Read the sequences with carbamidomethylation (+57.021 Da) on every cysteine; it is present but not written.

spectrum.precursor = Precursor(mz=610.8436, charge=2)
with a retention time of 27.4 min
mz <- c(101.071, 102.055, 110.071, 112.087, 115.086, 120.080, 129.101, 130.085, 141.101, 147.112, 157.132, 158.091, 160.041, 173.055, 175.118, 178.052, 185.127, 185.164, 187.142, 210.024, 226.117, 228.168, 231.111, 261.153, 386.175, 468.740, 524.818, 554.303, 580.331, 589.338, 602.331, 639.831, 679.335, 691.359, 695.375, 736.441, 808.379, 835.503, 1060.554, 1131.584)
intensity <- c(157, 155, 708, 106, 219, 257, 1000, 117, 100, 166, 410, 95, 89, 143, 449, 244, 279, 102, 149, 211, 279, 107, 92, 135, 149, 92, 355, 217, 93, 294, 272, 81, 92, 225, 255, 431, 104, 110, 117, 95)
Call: (carb)-EGRVPLHTLR
Certainty: 65%
Observed mass: 1219.673 Da
Annotated peaks: 102.055 = immonium E, 110.071 = immonium H, 112.087 = immonium R-NH3, 158.091 = y1-NH3, 173.055 = b1, 175.118 = y1, 386.175 = b3, 524.818 = y9++, 602.331 = precursor-NH3++, 695.375 = b6, 736.441 = y6, 835.503 = y7

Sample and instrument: The origin of the sample is Streptomyces coelicolor A3(2). Proteolytic enzyme: trypsin. Instrument: Q Exactive (fragmentation by HCD).